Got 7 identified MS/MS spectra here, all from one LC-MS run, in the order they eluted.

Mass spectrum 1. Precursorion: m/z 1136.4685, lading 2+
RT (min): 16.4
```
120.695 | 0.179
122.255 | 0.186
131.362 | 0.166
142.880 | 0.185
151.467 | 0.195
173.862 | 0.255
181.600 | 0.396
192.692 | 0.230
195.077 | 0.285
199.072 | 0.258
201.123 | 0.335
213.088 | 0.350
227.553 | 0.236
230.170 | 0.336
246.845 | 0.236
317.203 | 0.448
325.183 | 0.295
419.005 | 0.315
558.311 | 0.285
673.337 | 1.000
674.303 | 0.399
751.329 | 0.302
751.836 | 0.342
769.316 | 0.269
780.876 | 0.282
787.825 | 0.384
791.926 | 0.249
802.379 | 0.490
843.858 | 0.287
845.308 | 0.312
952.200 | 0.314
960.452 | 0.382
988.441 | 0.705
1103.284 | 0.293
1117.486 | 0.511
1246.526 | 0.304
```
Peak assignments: 317.203 [b1 +[TMT6plex]-S] | 558.311 [b4 +GPS] | 673.337 [b5 +D] | 802.379 [b6 +E] | 988.441 [b8 +GE] | 1117.486 [b9 +E] | 1246.526 [b10 +E] | 960.452 [a8] | 230.170 [intact tag]
Best candidate: [TMT6plex]-SGPSDEGEEEM[Oxidation]EDGTVTNGS
Chance of being right: 0.90
Bonds covered: 7 of 19

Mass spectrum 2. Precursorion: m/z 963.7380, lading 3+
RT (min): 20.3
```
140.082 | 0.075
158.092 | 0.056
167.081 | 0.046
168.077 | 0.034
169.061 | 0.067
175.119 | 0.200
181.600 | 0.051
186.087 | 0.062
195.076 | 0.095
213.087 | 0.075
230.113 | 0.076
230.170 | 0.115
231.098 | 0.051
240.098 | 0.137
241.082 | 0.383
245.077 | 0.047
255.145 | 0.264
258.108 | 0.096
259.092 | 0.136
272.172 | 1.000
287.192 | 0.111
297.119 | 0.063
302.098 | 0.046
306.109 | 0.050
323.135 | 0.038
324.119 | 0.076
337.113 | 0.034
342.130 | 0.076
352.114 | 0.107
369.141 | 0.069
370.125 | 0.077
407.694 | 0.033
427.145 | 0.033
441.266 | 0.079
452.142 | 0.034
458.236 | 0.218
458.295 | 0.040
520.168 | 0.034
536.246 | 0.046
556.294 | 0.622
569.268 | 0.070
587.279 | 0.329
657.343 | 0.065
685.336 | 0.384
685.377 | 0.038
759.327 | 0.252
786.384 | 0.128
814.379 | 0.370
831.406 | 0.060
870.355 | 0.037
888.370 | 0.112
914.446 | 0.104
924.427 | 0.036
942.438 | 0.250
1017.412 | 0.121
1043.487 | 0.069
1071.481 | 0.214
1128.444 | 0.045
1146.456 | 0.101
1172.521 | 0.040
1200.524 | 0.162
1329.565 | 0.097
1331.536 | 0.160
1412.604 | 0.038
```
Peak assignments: 175.119 [y1 +R] | 272.172 [y2 +P] | 458.236 [y4 +GE] | 587.279 [y5 +E] | 759.327 [y7 +GD] | 888.370 [y8 +E] | 1017.412 [y9 +E] | 1146.456 [y10 +E] | 1331.536 [y12 +GQ] | 287.192 [b1 +[TMT6plex]-G] | 441.266 [b3 +PG] | 556.294 [b4 +D] | 685.336 [b5 +E] | 814.379 [b6 +E] | 942.438 [b7 +Q] | 1071.481 [b8 +E] | 1200.524 [b9 +E] | 1329.565 [b10 +E] | 158.092 [y1-NH3] | 255.145 [y2-NH3] | 569.268 [y5-H2O] | 870.355 [y8-H2O] | 1128.444 [y10-H2O] | 924.427 [b7-H2O] | 1412.604 [b11-H2O] | 657.343 [a5] | 786.384 [a6] | 914.446 [a7] | 1043.487 [a8] | 1172.521 [a9] | 186.087 [internal-QG] | 213.087 [internal-ET-H2O] | 230.113 [internal-TQ] | 231.098 [internal-ET] | 240.098 [internal-EQ-H2O] | 241.082 [internal-EE-H2O] | 245.077 [internal-DE] | 258.108 [internal-EQ] | 259.092 [internal-EE] | 302.098 [internal-GDE] | 230.170 [intact tag]
Best candidate: [TMT6plex]-GPGDEEQEEETQGQEEEGDEGEPR
Chance of being right: 0.99
Bonds covered: 18 of 23

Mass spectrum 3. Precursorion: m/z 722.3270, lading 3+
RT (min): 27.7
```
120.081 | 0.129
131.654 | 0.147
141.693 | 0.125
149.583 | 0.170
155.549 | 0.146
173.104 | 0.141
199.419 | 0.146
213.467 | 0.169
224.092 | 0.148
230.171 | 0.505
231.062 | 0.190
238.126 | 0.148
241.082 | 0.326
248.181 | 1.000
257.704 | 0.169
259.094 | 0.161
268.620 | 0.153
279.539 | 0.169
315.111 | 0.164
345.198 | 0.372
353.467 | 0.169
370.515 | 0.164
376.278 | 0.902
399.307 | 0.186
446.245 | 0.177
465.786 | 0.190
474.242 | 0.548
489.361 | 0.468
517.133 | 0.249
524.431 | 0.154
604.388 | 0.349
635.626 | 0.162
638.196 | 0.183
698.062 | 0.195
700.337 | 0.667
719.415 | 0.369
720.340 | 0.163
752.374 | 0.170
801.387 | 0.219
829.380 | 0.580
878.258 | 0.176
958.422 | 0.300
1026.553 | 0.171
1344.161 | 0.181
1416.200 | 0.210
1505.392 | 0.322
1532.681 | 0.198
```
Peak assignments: 376.278 [y1 +K[TMT6plex]] | 489.361 [y2 +L] | 604.388 [y3 +D] | 719.415 [y4 +D] | 345.198 [b1 +[TMT6plex]-D] | 474.242 [b2 +E] | 700.337 [b4 +PE] | 829.380 [b5 +E] | 958.422 [b6 +E] | 446.245 [a2] | 801.387 [a5] | 230.171 [intact tag]
Best candidate: [TMT6plex]-DEPEEEEDDEDDLK[TMT6plex]
Chance of being right: 0.99
Bonds covered: 9 of 13

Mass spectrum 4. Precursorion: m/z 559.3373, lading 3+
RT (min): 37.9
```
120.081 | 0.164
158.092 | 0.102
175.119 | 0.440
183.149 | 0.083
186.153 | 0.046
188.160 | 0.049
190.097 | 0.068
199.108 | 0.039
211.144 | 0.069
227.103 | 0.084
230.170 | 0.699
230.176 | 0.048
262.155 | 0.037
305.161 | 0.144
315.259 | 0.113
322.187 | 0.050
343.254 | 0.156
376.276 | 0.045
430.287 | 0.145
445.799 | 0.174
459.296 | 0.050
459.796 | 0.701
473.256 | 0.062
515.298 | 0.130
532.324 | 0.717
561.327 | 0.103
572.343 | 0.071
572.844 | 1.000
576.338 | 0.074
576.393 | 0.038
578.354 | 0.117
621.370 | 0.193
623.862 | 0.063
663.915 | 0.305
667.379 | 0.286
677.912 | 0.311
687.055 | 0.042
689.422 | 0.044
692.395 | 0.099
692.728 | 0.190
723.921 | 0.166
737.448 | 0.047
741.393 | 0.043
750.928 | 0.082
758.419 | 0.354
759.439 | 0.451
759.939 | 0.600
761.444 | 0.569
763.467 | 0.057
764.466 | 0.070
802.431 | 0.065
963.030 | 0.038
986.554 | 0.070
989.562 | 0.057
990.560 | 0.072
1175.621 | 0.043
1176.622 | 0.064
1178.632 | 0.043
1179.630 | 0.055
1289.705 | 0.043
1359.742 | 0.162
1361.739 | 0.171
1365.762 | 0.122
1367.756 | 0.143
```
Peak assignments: 175.119 [y1 +R] | 322.187 [y2 +F] | 532.324 [y4 +PL] | 758.419 [y6 +PE] | 623.862 [y8(2+) +MK[TMT6plex]] | 667.379 [y9(2+) +S] | 343.254 [b1 +[TMT6plex]-L] | 430.287 [b2 +S] | 561.327 [b3 +M] | 459.796 [b4(2+) +K[TMT6plex]] | 572.844 [b6(2+) +PE] | 621.370 [b7(2+) +P] | 677.912 [b8(2+) +L] | 158.092 [y1-NH3] | 305.161 [y2-NH3] | 515.298 [y4-NH3] | 741.393 [y6-NH3] | 315.259 [a1] | 183.149 [internal-PL-CO] | 199.108 [internal-PE-CO] | 211.144 [internal-PL] | 227.103 [internal-PE] | 576.338 [internal-SMK[TMT6plex]] | 120.081 [immonium F] | 230.170 [intact tag]
Best candidate: [TMT6plex]-LSMK[TMT6plex]PEPLFR
Chance of being right: 0.99
Bonds covered: 8 of 9

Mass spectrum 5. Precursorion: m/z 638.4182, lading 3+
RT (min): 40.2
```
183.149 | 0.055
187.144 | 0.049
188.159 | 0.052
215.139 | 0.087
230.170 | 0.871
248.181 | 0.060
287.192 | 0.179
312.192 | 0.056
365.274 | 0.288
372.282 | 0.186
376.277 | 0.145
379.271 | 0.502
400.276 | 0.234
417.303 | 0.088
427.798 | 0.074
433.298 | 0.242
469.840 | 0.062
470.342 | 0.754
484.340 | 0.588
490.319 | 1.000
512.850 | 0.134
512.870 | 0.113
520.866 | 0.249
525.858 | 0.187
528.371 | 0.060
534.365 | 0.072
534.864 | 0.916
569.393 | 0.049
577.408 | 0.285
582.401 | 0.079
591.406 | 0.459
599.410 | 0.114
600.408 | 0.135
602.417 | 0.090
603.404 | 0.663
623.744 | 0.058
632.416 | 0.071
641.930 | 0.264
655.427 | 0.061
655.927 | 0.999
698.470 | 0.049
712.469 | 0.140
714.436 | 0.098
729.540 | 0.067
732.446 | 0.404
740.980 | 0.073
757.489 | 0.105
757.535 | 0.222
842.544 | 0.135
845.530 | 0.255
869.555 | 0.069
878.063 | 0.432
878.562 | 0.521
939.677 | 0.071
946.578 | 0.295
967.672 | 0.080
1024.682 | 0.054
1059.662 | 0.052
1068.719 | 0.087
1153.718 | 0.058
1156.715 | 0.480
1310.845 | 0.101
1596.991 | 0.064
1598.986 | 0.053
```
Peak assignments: 376.277 [y1 +K[TMT6plex]] | 433.298 [y2 +G] | 490.319 [y3 +G] | 603.404 [y4 +L] | 732.446 [y5 +E] | 845.530 [y6 +L] | 946.578 [y7 +T] | 1059.662 [y8 +I] | 1156.715 [y9 +P] | 757.489 [y10(2+) +K[TMT6plex]] | 287.192 [b1 +[TMT6plex]-G] | 400.276 [b2 +I] | 757.535 [b3 +K[TMT6plex]] | 379.271 [b3(2+)] | 427.798 [b4(2+) +P] | 967.672 [b5 +I] | 484.340 [b5(2+)] | 1068.719 [b6 +T] | 534.864 [b6(2+)] | 591.406 [b7(2+) +L] | 1310.845 [b8 +E] | 655.927 [b8(2+)] | 712.469 [b9(2+) +L] | 740.980 [b10(2+) +G] | 714.436 [y5-H2O] | 525.858 [b6-H2O(2+)] | 582.401 [b7-H2O(2+)] | 372.282 [a2] | 729.540 [a3] | 939.677 [a5] | 632.416 [p-H2O(3+)] | 187.144 [internal-IT-CO] | 215.139 [internal-IT] | 312.192 [internal-PIT] | 230.170 [intact tag]
Best candidate: [TMT6plex]-GIK[TMT6plex]PITLELGGK[TMT6plex]
Chance of being right: 0.99
Bonds covered: 11 of 11

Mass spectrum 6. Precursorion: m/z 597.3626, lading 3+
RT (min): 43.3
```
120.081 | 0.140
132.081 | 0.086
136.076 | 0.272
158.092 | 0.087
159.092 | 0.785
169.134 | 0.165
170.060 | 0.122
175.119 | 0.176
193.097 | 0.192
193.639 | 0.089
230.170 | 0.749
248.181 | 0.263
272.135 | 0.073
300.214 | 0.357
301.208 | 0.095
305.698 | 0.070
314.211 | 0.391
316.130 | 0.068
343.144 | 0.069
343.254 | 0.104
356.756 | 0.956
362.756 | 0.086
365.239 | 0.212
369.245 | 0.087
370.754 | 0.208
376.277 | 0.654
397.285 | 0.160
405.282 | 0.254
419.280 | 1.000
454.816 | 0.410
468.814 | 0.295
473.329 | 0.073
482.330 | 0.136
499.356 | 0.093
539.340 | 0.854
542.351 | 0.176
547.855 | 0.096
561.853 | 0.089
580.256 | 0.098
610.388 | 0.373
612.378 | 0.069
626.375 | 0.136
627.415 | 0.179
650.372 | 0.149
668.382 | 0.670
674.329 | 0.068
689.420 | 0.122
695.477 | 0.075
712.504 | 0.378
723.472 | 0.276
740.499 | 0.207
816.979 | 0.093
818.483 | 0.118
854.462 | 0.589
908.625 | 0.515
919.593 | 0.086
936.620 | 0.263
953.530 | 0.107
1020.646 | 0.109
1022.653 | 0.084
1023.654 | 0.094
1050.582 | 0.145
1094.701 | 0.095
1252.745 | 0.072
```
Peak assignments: 376.277 [y1 +K[TMT6plex]] | 539.340 [y2 +Y] | 668.382 [y3 +E] | 854.462 [y4 +W] | 953.530 [y5 +V] | 1050.582 [y6 +P] | 193.639 [b1(2+) +[TMT6plex]-R] | 499.356 [b2 +L] | 627.415 [b3 +Q] | 314.211 [b3(2+)] | 740.499 [b4 +L] | 370.754 [b4(2+)] | 419.280 [b5(2+) +P] | 936.620 [b6 +V] | 468.814 [b6(2+)] | 561.853 [b7(2+) +W] | 626.375 [b8(2+) +E] | 650.372 [y3-H2O] | 482.330 [b2-NH3] | 610.388 [b3-NH3] | 305.698 [b3-NH3(2+)] | 723.472 [b4-NH3] | 919.593 [b6-NH3] | 712.504 [a4] | 908.625 [a6] | 316.130 [internal-WE] | 136.076 [immonium Y] | 159.092 [immonium W] | 230.170 [intact tag]
Best candidate: [TMT6plex]-RLQLPVWEYK[TMT6plex]
Chance of being right: 0.99
Bonds covered: 9 of 9

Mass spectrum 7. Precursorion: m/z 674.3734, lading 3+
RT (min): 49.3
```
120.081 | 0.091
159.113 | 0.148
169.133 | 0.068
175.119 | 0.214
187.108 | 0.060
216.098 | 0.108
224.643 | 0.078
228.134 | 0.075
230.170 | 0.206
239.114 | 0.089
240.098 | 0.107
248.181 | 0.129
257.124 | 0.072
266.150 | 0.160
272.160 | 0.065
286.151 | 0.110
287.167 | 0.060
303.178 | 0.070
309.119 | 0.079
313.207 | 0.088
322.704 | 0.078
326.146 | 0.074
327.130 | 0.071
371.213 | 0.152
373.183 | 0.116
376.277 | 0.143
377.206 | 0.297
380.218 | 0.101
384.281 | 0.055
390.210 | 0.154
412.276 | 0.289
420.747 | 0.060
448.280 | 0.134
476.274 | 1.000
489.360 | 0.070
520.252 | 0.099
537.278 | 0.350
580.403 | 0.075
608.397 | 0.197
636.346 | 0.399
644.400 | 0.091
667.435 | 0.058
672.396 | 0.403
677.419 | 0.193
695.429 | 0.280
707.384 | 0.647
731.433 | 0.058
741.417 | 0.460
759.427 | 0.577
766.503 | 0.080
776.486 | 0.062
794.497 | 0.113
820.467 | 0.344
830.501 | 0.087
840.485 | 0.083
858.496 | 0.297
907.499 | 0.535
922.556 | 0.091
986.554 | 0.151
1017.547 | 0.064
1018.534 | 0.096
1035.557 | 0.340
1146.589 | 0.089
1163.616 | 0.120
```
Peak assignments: 175.119 [y1 +R] | 303.178 [y2 +Q] | 390.210 [y3 +S] | 537.278 [y4 +F] | 636.346 [y5 +V] | 707.384 [y6 +A] | 820.467 [y7 +L] | 907.499 [y8 +S] | 1035.557 [y9 +Q] | 1163.616 [y10 +Q] | 377.206 [b1 +[TMT6plex]-M[Oxidation]] | 476.274 [b2 +V] | 672.396 [b4 +PV] | 759.427 [b5 +S] | 858.496 [b6 +V] | 986.554 [b7 +Q] | 286.151 [y2-NH3] | 373.183 [y3-NH3] | 520.252 [y4-NH3] | 1017.547 [y9-H2O] | 1018.534 [y9-NH3] | 1146.589 [y10-NH3] | 412.276 [b2-CH4SO] | 608.397 [b4-CH4SO] | 695.429 [b5-CH4SO] | 741.417 [b5-H2O] | 794.497 [b6-CH4SO] | 840.485 [b6-H2O] | 922.556 [b7-CH4SO] | 448.280 [a2] | 644.400 [a4] | 731.433 [a5] | 830.501 [a6] | 159.113 [internal-VS-CO] | 187.108 [internal-VS] | 216.098 [internal-QS] | 228.134 [internal-VQ] | 257.124 [internal-QQ] | 272.160 [internal-SLA] | 120.081 [immonium F] | 230.170 [intact tag]
Best candidate: [TMT6plex]-M[Oxidation]VPVSVQQSLAVFSQR
Chance of being right: 0.99
Bonds covered: 14 of 15

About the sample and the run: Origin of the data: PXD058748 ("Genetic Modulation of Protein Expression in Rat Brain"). Sample source (organism): Rattus norvegicus. The sample: material: whole brain. Protein cleavage by trypsin. Recorded with HCD fragmentation (instrument: Orbitrap Fusion).